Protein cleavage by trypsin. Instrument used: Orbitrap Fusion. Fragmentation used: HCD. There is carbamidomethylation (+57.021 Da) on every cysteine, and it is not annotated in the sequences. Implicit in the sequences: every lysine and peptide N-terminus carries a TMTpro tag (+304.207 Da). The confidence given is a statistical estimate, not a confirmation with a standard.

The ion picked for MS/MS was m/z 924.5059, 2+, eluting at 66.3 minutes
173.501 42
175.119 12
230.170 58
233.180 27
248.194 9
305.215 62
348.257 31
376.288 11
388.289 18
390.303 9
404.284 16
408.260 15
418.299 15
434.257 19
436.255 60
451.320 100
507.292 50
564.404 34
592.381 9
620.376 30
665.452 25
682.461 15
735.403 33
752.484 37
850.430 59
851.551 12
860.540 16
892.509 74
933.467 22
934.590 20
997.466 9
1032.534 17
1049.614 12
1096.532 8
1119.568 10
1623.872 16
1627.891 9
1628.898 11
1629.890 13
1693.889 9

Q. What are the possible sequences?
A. MALDDM(+15.99)VSTLK (confidence 99%)

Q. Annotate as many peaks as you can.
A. y1 (451.320) | y2 (564.404) | y3 (665.452) | y4 (752.484) | y5 (851.551) | b1 (436.255) | b2 (507.292) | b3 (620.376) | b4 (735.403) | b5 (850.430) | b6 (997.466) | b7 (1096.532) | y6-CH4SO (934.590) | y7-CH4SO (1049.614) | b6-CH4SO (933.467) | b7-CH4SO (1032.534) | b8-CH4SO (1119.568) | a1 (408.260) | a3 (592.381) | parent-CH4SO^2+ (892.509) | whole tag (305.215)

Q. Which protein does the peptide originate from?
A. T-complex protein 1 subunit gamma (Cct3, Q6P502), residues 128 to 138.